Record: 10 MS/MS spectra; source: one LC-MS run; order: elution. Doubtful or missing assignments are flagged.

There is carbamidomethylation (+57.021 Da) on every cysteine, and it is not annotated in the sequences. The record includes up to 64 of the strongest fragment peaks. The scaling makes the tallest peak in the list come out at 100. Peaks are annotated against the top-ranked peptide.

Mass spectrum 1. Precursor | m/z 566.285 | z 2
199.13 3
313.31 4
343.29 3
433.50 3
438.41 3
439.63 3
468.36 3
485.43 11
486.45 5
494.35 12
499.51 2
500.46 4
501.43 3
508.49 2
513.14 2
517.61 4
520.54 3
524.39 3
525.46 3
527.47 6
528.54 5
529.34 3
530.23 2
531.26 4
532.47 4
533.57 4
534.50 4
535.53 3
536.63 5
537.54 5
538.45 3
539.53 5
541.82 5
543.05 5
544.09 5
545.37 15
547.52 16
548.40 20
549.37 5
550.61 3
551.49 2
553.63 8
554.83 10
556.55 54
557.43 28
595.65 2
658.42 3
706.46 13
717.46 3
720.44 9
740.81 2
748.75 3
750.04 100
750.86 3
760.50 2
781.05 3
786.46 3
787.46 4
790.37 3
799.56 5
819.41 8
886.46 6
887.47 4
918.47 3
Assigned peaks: b3 (313.31); b5 (527.47); y7 (720.44); y8 (819.41); y9 (918.47)
Suggested sequence: VNVVDASGNEK
Chance of being right: 0.90
Other possibilities: none close
PTMs: none | Bond coverage: 4 of 10 | Neutral mass: 1130.555 Da | Order not shown by the fragments: V1-N2, A6-K11

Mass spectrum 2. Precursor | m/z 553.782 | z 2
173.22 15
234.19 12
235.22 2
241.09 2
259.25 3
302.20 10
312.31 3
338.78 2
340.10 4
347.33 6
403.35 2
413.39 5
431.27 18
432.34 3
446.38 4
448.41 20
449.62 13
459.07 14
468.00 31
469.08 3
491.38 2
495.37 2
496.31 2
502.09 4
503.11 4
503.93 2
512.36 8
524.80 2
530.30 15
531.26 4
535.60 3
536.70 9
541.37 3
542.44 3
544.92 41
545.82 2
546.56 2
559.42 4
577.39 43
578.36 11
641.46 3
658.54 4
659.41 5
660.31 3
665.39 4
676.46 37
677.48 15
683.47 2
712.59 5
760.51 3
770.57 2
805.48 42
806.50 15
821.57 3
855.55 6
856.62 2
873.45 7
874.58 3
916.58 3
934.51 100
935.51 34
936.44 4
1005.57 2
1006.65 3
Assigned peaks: b2 (173.22); y2 (234.19); b3 (302.20); y3 (347.33); b4 (431.27); b4 M+1 (432.34); y4 (448.41); y8-18^2+ (459.07); y8^2+ (468.00); b5-18 (512.36); b5 (530.30); b5 M+1 (531.26); precursor-18^2+ (544.92); y5-18 (559.42); y5 (577.39); y5 M+1 (578.36); b6-18 (641.46); y6 (676.46); y6 M+1 (677.48); b7 (760.51); y7 (805.48); y7 M+1 (806.50); b8-18 (855.55); b8-18 M+1 (856.62); b8 (873.45); b8 M+1 (874.58); y8-18 (916.58); y8 (934.51); y8 M+1 (935.51); y9 (1005.57)
Suggested sequence: TAEEVETLSK
Chance of being right: 0.99
Other possibilities: none close
PTMs: none | Bond coverage: 8 of 9 | Neutral mass: 1105.549 Da | Order not shown by the fragments: S9-K10

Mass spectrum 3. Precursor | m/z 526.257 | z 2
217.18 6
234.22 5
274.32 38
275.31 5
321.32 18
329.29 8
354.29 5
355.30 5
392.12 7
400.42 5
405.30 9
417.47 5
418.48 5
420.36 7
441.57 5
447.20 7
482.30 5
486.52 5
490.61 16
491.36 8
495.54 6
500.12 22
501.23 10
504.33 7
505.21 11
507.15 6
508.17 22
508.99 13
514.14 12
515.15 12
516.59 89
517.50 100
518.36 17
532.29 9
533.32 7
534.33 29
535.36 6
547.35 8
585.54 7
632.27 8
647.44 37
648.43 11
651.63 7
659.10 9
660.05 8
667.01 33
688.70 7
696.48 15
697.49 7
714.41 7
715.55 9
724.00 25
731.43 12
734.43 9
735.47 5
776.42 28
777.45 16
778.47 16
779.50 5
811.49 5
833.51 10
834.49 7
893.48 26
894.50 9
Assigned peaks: y2-17 (217.18); y2 (234.22); b3 (274.32); y3 (321.32); b4 (405.30); y4 (420.36); precursor-18^2+ (517.50); y5 (534.33); y5 M+1 (535.36); b6 (632.27); y6 (647.44); y6 M+1 (648.43); b7-17 (714.41); b7 (731.43); y7 (778.47); y7 M+1 (779.50); y8 (893.48); y8 M+1 (894.50)
Suggested sequence: ASDMINVSSK
Chance of being right: 0.99
Other possibilities: none close
PTMs: none | Bond coverage: 7 of 9 | Neutral mass: 1050.499 Da | Order not shown by the fragments: A1-S2, S9-K10

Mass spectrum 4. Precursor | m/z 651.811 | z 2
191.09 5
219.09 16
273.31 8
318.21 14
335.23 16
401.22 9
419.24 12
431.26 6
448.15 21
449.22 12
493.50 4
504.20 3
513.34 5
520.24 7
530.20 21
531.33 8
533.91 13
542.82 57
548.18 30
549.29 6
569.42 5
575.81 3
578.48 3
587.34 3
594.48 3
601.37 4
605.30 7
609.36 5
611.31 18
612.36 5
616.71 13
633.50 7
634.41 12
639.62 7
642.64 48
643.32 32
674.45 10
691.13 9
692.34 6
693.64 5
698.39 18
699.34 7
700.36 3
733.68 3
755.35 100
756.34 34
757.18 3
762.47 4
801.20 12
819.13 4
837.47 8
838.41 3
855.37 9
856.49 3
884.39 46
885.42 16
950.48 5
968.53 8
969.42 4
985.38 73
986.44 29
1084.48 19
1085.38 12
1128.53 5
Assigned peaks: a2 (191.09); b2 (219.09); b3 (318.21); y2 (335.23); b4-18 (401.22); b4 (419.24); y3-17 (431.26); y3 (448.15); a5 (520.24); b5-18 (530.20); b5-18 M+1 (531.33); y9-18^2+ (533.91); y9^2+ (542.82); b5 (548.18); b5 M+1 (549.29); y10^2+ (578.48); b6-18 (587.34); b6 (605.30); y4 (611.31); y4 M+1 (612.36); precursor-18^2+ (642.64); b7 (692.34); y5 (698.39); y5 M+1 (699.34); y6 (755.35); y6 M+1 (756.34); b8-18 (837.47); b8 (855.37); b8 M+1 (856.49); y7 (884.39); y7 M+1 (885.42); b9-18 (950.48); b9 (968.53); b9 M+1 (969.42); y8 (985.38); y8 M+1 (986.44); y9 (1084.48); y9 M+1 (1085.38); b10 (1128.53)
Suggested sequence: FAVTEGSYLCR
Chance of being right: 0.99
Other possibilities: none close
PTMs: only the fixed ones | Bond coverage: 10 of 10 | Neutral mass: 1301.607 Da | Order not shown by the fragments: none

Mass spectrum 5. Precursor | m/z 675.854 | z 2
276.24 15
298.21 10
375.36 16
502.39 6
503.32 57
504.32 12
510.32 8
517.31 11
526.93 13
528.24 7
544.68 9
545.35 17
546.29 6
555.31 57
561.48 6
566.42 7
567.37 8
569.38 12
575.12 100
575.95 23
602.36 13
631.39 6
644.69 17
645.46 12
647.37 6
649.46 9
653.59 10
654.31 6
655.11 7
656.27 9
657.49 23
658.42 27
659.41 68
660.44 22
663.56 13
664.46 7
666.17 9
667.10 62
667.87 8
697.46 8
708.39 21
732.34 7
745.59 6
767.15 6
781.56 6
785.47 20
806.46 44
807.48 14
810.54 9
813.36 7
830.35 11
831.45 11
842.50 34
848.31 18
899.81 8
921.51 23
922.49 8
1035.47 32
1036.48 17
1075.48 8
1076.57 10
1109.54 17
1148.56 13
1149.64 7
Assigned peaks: y2 (276.24); b3-18 (298.21); y3 (375.36); y4 (503.32); y4 M+1 (504.32); a5 (517.31); b5-17 (528.24); b5 (545.35); b5 M+1 (546.29); y10^2+ (575.12); y5 (602.36); y6 (659.41); y6 M+1 (660.44); precursor-18^2+ (667.10); b7-17 (732.34); y7 (806.46); y7 M+1 (807.48); b8-18 (830.35); b8 (848.31); y8 (921.51); y8 M+1 (922.49); y9 (1035.47); y9 M+1 (1036.48); b10 (1075.48); y10 (1148.56); y10 M+1 (1149.64)
Suggested sequence: TTLNDFGVQVTR
Chance of being right: 0.99
Other possibilities: none close
PTMs: none | Bond coverage: 9 of 11 | Neutral mass: 1349.693 Da | Order not shown by the fragments: T11-R12

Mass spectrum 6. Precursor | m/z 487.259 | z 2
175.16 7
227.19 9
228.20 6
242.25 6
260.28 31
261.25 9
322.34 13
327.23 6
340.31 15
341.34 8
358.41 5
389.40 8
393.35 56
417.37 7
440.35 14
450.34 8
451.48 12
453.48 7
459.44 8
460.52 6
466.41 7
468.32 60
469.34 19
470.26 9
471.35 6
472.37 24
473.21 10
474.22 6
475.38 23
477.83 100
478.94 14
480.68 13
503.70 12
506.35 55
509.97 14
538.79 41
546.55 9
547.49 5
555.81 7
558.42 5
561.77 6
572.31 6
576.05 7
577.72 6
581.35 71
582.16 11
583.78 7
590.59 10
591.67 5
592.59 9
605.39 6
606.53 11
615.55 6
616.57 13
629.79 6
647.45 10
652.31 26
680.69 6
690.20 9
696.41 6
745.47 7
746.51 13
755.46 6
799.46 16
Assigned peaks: y1 (175.16); y2 (322.34); y3 (393.35); b4-18 (450.34); b4 (468.32); b4 M+1 (469.34); precursor-18^2+ (477.83); y4 (506.35); b5 (581.35); b5 M+1 (582.16); y5 (605.39); b6 (652.31); b7 (799.46)
Suggested sequence: (-17.03)-QQEVIAFR
Chance of being right: 0.95
Other possibilities: none close
PTMs: cyclisation to pyroglutamate on the N-terminus | Bond coverage: 5 of 7 | Neutral mass: 972.503 Da | Order not shown by the fragments: Q1-E3

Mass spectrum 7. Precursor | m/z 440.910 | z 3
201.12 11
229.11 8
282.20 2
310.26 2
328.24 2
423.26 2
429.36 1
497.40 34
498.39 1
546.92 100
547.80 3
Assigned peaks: a2 (201.12); b2 (229.11); b3 (328.24); y9^2+ (497.40); y10^2+ (546.92)
Suggested sequence: DLVGEFSNAIKK
Chance of being right: 0.60
Other possibilities: none close
Neutral mass: 1319.708 Da

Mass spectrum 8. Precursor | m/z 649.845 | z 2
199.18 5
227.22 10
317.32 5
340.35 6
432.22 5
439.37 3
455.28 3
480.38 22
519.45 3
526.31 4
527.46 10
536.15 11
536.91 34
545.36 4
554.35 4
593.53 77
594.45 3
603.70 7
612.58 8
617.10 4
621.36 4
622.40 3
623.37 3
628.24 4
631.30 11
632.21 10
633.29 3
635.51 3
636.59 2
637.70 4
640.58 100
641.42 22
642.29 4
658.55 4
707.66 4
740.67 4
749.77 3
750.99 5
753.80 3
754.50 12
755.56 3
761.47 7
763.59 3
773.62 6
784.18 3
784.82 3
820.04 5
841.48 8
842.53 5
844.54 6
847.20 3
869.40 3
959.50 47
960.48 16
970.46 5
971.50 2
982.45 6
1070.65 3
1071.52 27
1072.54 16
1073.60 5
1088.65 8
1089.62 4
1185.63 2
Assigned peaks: y3 (317.32); b3 (340.35); y4 (432.22); b4 (455.28); y9^2+ (480.38); b5 (526.31); y5-18 (527.46); y10-18^2+ (536.15); y5 (545.36); y11^2+ (593.53); b6-18 (623.37); precursor-18^2+ (640.58); y6 (658.55); b7 (754.50); y7 (773.62); y8 (844.54); y9 (959.50); y9 M+1 (960.48); b9 (982.45); y10-18 (1070.65); y10-17 (1071.52); y10-17 M+1 (1072.54); y10 (1088.65); y10 M+1 (1089.62); y11 (1185.63)
Suggested sequence: LPEDADLLDLGK
Chance of being right: 0.99
Other possibilities: none close
PTMs: none | Bond coverage: 9 of 11 | Neutral mass: 1297.675 Da | Order not shown by the fragments: L10-K12

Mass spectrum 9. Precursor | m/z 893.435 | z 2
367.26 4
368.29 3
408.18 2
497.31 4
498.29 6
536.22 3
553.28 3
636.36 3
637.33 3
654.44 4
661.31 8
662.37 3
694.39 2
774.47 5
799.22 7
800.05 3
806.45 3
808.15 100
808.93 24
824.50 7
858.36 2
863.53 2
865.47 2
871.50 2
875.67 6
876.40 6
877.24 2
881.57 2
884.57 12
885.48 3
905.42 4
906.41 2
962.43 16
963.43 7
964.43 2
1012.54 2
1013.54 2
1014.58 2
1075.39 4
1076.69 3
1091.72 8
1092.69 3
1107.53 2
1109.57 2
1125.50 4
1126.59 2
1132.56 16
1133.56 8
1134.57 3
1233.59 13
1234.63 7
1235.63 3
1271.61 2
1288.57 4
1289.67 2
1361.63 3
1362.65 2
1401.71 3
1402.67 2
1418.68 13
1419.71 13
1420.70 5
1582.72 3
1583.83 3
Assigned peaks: y3 (367.26); b5-17 (408.18); y4 (498.29); b6-17 (536.22); b6 (553.28); b7-18 (636.36); b7-17 (637.33); b7 (654.44); y5 (661.31); y5 M+1 (662.37); b8-17 (694.39); y6 (774.47); b9-18 (806.45); y15^2+ (808.15); b9 (824.50); b10-18 (863.53); b10 (881.57); precursor-18^2+ (884.57); y7 (905.42); y7 M+1 (906.41); y8 (962.43); y8 M+1 (963.43); b11 (1012.54); b12-18 (1107.53); b12 (1125.50); b12 M+1 (1126.59); y10 (1132.56); y10 M+1 (1133.56); y11 (1233.59); y11 M+1 (1234.63); b13-17 (1271.61); b13 (1288.57); b13 M+1 (1289.67); y12 (1361.63); y12 M+1 (1362.65); y13 (1418.68); b14 (1419.71); b14 M+1 (1420.70); b15 (1582.72); b15 M+1 (1583.83)
Suggested sequence: GNPVGQTGLGMLYMYGK
Chance of being right: 0.99
Other possibilities: none close
PTMs: none | Bond coverage: 12 of 16 | Neutral mass: 1784.855 Da | Order not shown by the fragments: G1-N2, P3-V4, G8-L9, G16-K17

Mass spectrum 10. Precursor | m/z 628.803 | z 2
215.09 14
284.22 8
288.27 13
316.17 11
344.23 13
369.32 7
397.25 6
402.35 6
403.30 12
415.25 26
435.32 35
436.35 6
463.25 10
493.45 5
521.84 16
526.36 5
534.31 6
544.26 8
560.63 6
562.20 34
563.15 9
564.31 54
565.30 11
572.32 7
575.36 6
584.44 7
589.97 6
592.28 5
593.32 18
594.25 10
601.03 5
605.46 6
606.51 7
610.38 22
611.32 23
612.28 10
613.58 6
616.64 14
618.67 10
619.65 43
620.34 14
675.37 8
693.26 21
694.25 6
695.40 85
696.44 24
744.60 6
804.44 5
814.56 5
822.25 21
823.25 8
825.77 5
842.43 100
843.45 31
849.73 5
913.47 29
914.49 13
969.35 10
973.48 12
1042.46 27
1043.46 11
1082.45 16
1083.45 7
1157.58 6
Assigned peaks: b2 (215.09); y2 (288.27); a3 (316.17); b3 (344.23); b4-18 (397.25); b4 (415.25); y3 (435.32); y3 M+1 (436.35); y8^2+ (521.84); a5 (534.31); b5-18 (544.26); b5 (562.20); b5 M+1 (563.15); y4 (564.31); y4 M+1 (565.30); precursor-18^2+ (619.65); b6-18 (675.37); b6 (693.26); b6 M+1 (694.25); y5 (695.40); y5 M+1 (696.44); b7-18 (804.44); b7 (822.25); b7 M+1 (823.25); y6 (842.43); y6 M+1 (843.45); y7 (913.47); y7 M+1 (914.49); b8 (969.35); y8 (1042.46); y8 M+1 (1043.46); b9 (1082.45); b9 M+1 (1083.45); y9 (1157.58)
Suggested sequence: VDEAFMEFLR
Chance of being right: 0.99
Other possibilities: none close
PTMs: none | Bond coverage: 9 of 9 | Neutral mass: 1255.591 Da | Order not shown by the fragments: none

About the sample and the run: Source organism: Magallana gigas. Proteins were proteolysed with trypsin. Spectra were acquired by CID fragmentation. Low-resolution MS/MS; allow 0.5 m/z on fragment masses.